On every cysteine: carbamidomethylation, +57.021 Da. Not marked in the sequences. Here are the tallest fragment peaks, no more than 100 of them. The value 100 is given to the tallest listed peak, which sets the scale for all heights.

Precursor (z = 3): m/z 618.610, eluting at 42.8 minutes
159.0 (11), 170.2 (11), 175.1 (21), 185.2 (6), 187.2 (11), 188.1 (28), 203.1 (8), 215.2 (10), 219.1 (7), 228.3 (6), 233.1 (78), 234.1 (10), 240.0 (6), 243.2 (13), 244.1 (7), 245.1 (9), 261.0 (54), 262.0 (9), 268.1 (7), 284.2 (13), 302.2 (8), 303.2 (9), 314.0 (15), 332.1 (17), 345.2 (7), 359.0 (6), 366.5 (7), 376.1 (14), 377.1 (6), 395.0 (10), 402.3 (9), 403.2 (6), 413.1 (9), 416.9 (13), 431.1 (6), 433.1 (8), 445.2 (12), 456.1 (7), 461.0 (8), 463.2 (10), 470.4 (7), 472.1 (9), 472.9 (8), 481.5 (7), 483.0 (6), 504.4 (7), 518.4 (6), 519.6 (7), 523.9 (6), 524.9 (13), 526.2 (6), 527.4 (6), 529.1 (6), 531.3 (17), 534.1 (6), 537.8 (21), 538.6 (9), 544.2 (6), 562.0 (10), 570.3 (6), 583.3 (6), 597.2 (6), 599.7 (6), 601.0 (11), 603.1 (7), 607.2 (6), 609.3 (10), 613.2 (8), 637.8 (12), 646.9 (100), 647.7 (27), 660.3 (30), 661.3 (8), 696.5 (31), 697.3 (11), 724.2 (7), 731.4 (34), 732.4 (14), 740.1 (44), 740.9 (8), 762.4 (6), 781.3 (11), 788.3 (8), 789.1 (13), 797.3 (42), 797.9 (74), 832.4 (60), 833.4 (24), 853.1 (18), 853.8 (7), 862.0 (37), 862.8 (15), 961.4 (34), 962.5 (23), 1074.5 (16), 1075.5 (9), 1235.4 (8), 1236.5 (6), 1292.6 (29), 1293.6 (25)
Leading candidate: no confident match

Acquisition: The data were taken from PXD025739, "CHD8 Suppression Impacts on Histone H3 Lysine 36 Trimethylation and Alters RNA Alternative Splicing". The sample originates from Homo sapiens. The sample: strain: iPSC-derived neural progenitor line GM8330-8; material: nuclear fraction; treatment: CHD8 immunoprecipitation (antibody NB100-60417, N-terminal); extract: co-immunoprecipitate, in-gel trypsin digest. Protease used: trypsin. These are HCD spectra acquired on Orbitrap Fusion. Fragment m/z values are accurate only to about 0.5.